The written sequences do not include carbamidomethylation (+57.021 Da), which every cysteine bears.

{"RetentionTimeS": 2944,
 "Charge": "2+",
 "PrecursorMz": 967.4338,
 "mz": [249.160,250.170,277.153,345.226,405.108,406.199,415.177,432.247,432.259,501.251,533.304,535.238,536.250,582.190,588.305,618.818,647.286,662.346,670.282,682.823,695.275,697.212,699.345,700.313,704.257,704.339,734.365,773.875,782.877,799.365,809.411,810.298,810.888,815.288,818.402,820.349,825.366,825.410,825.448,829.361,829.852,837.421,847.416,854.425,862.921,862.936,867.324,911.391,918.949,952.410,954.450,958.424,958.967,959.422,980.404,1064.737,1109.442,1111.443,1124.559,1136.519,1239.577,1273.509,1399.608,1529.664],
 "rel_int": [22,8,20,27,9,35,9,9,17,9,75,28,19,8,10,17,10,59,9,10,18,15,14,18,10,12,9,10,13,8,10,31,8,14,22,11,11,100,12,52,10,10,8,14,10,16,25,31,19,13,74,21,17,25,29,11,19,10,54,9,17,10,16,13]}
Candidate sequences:
- IYEECDGLEYETSAVR [99%]
Elemental formula: C82H124N20O32S | Mass error: +6.2 ppm | Explained intensity: 62% | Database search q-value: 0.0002 | Measured neutral mass: 1932.853 Da
Annotated peaks:
| m/z | ion |
|---|---|
| 345.226 | y3 +AVR |
| 432.259 | y4 +S |
| 533.304 | y5 +T |
| 662.346 | y6 +E |
| 825.410 | y7 +Y |
| 954.450 | y8 +E |
| 1124.559 | y10 +GL |
| 1239.577 | y11 +D |
| 1399.608 | y12 +C |
| 700.313 | y12^2 |
| 829.361 | y14^2 +EE |
| 277.153 | b2 +IY |
| 406.199 | b3 +E |
| 535.238 | b4 +E |
| 695.275 | b5 +C |
| 810.298 | b6 +D |
| 867.324 | b7 +G |
| 980.404 | b8 +L |
| 1109.442 | b9 +E |
| 820.349 | y14-H2O^2 |
| 249.160 | a2 |
| 952.410 | a8 |
| 958.424 | precursor-H2O^2 |
| 405.108 | internal ECD |
| 582.190 | internal YEEC |

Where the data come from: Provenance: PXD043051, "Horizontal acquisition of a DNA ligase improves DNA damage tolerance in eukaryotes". The sample material stems from Adineta vaga. The sample: material: whole animal soluble protein extract. Peptides were generated by digestion with trypsin. Measurements were performed with timsTOF Pro as the instrument.